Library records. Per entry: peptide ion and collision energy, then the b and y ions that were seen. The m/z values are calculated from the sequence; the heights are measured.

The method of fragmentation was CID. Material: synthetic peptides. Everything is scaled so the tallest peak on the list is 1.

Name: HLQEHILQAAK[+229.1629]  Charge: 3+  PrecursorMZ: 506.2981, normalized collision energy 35
224.160 0.04 y2++
251.150 0.11 b2
323.159 0.39 b5++
376.276 0.57 y1
379.209 0.64 b3
380.250 0.36 y5++
436.243 0.82 b7++
447.313 0.75 y2
500.272 0.79 b8++
518.350 0.89 y3
535.791 1.00 b9++
569.843 0.04 y8++
571.309 0.39 b10++
633.872 0.25 y9++
645.310 0.39 b5
646.409 0.71 y4
690.414 0.21 y10++
758.394 0.32 b6
759.493 0.32 y5
871.478 0.18 b7
872.577 0.11 y6

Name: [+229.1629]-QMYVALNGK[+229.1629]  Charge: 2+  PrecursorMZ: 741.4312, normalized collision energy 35
358.229 0.44 b1
376.276 0.47 y1
433.297 0.34 y2
489.269 0.60 b2
547.340 0.60 y3
562.820 0.16 y8++
652.333 0.97 b3
660.424 0.56 y4
731.461 1.00 y5
751.401 0.37 b4
822.438 0.55 b5
830.530 0.53 y6
935.522 0.35 b6
993.593 0.53 y7
1049.565 0.15 b7
1106.587 0.47 b8
1124.634 0.63 y8

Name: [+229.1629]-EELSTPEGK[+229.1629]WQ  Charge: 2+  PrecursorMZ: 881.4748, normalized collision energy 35
359.213 0.14 b1
487.269 0.03 y6++
488.255 0.37 b2
601.339 0.30 b3
637.851 0.01 y9++
688.371 0.30 b4
690.414 0.04 y3
702.372 0.01 y10++
715.401 0.74 b9++
747.435 0.42 y4
789.419 0.49 b5
808.440 0.95 b10++
973.530 1.00 y6
1015.515 0.34 b7
1072.536 0.03 b8
1074.578 0.24 y7
1161.610 0.37 y8
1274.694 0.21 y9
1403.737 0.12 y10
1429.794 0.02 b9
1615.873 0.01 b10

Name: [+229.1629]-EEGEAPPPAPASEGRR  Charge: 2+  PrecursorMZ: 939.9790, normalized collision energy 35
331.220 0.04 y2
359.213 0.12 b1
388.242 0.07 y3
488.255 0.24 b2
517.284 0.01 y4
519.278 0.02 y10++
545.277 0.13 b3
567.804 0.09 y11++
603.323 0.10 y12++
604.316 0.01 y5
674.319 1.00 b4
675.353 0.20 y6
696.355 0.33 y14++
745.357 0.98 b5
760.876 0.40 y15++
772.406 0.06 y7
842.409 0.15 b6
843.443 0.11 y8
852.923 0.35 b15++
1037.549 0.06 y10
1107.552 0.11 b9
1134.601 0.37 y11
1205.639 0.24 y12
1275.642 0.04 b11
1391.703 0.10 y14
1491.716 0.11 b13
1520.745 0.01 y15
1704.839 0.29 b15

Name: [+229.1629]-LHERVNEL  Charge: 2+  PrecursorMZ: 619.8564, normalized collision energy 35
315.682 0.12 y5++
343.254 0.27 b1
375.187 0.09 y3
383.232 0.22 b4++
432.766 0.08 b5++
448.733 0.07 y7++
474.256 0.04 y4
480.313 0.22 b2
489.788 0.30 b6++
554.309 1.00 b7++
609.356 0.25 b3
630.357 0.28 y5
759.400 0.13 y6
765.457 0.05 b4
864.525 0.02 b5
896.458 0.50 y7
978.568 0.03 b6

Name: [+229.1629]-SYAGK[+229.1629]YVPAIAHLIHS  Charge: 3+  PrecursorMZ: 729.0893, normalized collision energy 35
243.109 0.10 y2
317.202 0.07 b1
356.193 0.04 y3
469.277 0.04 y4
479.777 0.03 y9++
480.266 0.02 b2
483.295 0.07 b5++
529.311 0.01 y10++
551.303 0.05 b3
564.826 0.19 b6++
606.336 0.08 y5
608.324 0.03 b4
610.843 0.56 y11++
614.361 0.78 b7++
662.887 0.14 b8++
677.373 0.18 y6
698.405 0.25 b9++
754.948 0.29 b10++
789.472 0.02 y12++
790.457 0.90 y7
817.983 0.03 y13++
853.501 0.04 y14++
858.995 0.68 b12++
861.494 0.03 y8
915.538 0.89 b13++
935.033 0.04 y15++
958.547 0.19 y9
965.582 0.02 b5
972.080 1.00 b14++
1057.615 0.02 y10
1128.645 0.02 b6
1227.714 0.07 b7
1508.888 0.01 b10
1579.925 0.02 b11

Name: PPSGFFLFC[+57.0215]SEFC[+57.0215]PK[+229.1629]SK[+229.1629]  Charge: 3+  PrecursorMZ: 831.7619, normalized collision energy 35
339.166 0.03 b4
376.276 0.33 y1
410.786 0.03 y3++
459.313 0.26 y4++
463.308 0.08 y2
486.235 0.03 b5
539.328 0.15 y5++
612.862 0.23 y6++
633.303 0.12 b6
677.384 0.11 y7++
720.900 0.20 y8++
746.387 1.00 b7
800.915 0.67 y9++
820.566 0.20 y3
874.449 0.53 y10++
893.456 0.06 b8
917.618 0.20 y4
930.991 0.12 y11++
1004.525 0.21 y12++
1015.989 0.03 b15++
1053.486 0.05 b9
1059.505 0.17 b16++
1077.649 0.08 y5
1106.570 0.17 y14++
1140.518 0.06 b10
1150.086 0.05 y15++
1198.613 0.14 y16++
1224.718 0.02 y6
1269.561 0.06 b11

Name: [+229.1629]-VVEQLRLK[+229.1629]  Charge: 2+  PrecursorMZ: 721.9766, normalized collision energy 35
329.239 0.56 b1
376.276 0.51 y1
428.307 0.35 b2
443.805 0.32 y5++
477.800 0.28 b6++
489.360 0.42 y2
508.327 0.05 y6++
534.342 0.07 b7++
557.350 0.61 b3
557.861 0.16 y7++
645.461 0.53 y3
685.408 0.42 b4
758.545 0.21 y4
798.492 0.21 b5
886.604 0.60 y5
954.593 0.33 b6
1015.646 0.46 y6
1067.677 0.25 b7
1114.715 1.00 y7

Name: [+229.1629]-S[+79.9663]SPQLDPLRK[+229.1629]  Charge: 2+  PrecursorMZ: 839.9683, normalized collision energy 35
376.276 0.07 y1
397.169 0.03 b1
484.201 0.02 b2
532.377 0.01 y2
598.372 0.03 y8++
641.888 0.10 y9++
652.334 0.04 b9++
709.312 0.02 b4
742.514 1.00 y4
822.396 0.12 b5
857.541 0.17 y5
937.423 0.53 b6
970.625 0.01 y6
1098.683 0.01 y7
1147.560 0.01 b8
1195.736 0.11 y8
1282.768 0.06 y9
1303.661 0.03 b9

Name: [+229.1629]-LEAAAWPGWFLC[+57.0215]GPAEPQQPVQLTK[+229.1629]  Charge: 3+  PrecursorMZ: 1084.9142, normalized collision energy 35
376.276 0.04 y1
457.797 0.02 y6++
472.297 0.02 b2
477.323 0.05 y2
521.827 0.02 y7++
543.334 0.02 b3
590.407 0.05 y3
614.371 0.04 b4
634.382 0.47 y9++
685.408 0.18 b5
698.904 0.04 y10++
718.466 0.06 y4
782.948 0.14 y12++
811.459 0.19 y13++
817.534 0.02 y5
871.488 0.79 b6
891.474 0.09 y14++
914.587 0.36 y6
948.017 0.03 y15++
1021.551 0.02 y16++
1025.562 0.05 b8
1042.646 0.07 y7
1170.704 0.14 y8
1191.628 0.25 y19++
1211.641 0.12 b9
1267.757 1.00 y9
1284.667 0.05 y20++
1358.709 0.10 b10
1396.800 0.04 y10
1471.794 0.12 b11
1564.890 0.01 y12
1621.911 0.02 y13
1631.824 0.12 b12
1688.846 0.07 b13
1856.936 0.02 b15
1985.978 0.14 b16

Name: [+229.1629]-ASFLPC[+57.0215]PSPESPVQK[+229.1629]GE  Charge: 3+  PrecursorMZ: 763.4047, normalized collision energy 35
301.207 0.02 b1
345.703 0.02 y4++
388.239 0.01 b2
443.763 0.10 y6++
487.279 0.17 y7++
535.308 0.06 b3
551.801 0.03 y8++
562.340 0.10 y3
600.327 0.63 y9++
643.843 0.03 y10++
648.392 0.63 b4
690.398 0.18 y4
692.370 1.00 y11++
745.445 0.29 b5
789.467 0.03 y5
820.911 0.48 y13++
877.453 0.05 y14++
886.520 0.28 y6
905.475 0.68 b6
973.552 0.16 y7
994.503 0.02 y16++
1002.528 0.02 b7
1042.566 0.03 b15++
1071.077 0.02 b16++
1089.560 0.41 b8
1102.594 0.03 y8
1199.647 0.19 y9
1315.655 0.05 b10
1383.732 0.03 y11
1402.687 0.04 b11

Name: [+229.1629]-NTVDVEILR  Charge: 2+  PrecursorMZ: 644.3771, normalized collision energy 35
288.203 0.02 y2
344.213 0.10 b1
401.287 0.25 y3
445.261 0.08 b2
530.330 0.03 y4
544.329 0.09 b3
629.398 1.00 y5
659.356 0.87 b4
744.425 0.07 y6
758.425 0.09 b5
843.493 0.07 y7
887.467 0.47 b6
944.541 0.11 y8
1000.551 0.21 b7
1113.635 0.16 b8

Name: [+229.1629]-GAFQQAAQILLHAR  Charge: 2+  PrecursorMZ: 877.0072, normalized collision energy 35
246.156 0.05 y2
287.192 0.09 b1
358.229 0.27 b2
383.215 0.17 y3
425.767 0.10 y7++
461.285 0.02 y8++
496.299 0.30 y4
505.297 0.32 b3
560.833 0.07 y10++
609.383 0.35 y5
633.356 0.44 b4
698.396 0.04 y12++
722.467 0.35 y6
733.915 0.26 y13++
754.433 1.00 b12++
761.414 0.69 b5
789.951 0.23 b13++
832.451 0.63 b6
850.526 0.58 y7
903.489 0.32 b7
921.563 0.41 y8
992.600 0.69 y9
1031.547 0.68 b8
1120.659 0.42 y10
1144.631 0.43 b9
1248.717 0.36 y11
1257.715 0.63 b10
1370.799 0.43 b11
1395.786 0.21 y12
1466.823 0.11 y13
1507.858 0.30 b12
1578.895 0.33 b13

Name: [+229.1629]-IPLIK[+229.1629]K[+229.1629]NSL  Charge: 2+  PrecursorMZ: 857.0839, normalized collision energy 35
343.254 0.23 b1
524.350 0.02 y5++
553.391 0.03 b3
580.892 0.02 y6++
666.475 0.04 b4
685.960 1.00 y8++
690.435 0.09 y4
690.999 0.02 b6++
748.021 0.11 b7++
791.537 0.07 b8++
1023.733 0.03 b5
1047.693 0.08 y5
1160.777 0.04 y6
1273.861 0.01 y7
1370.914 0.71 y8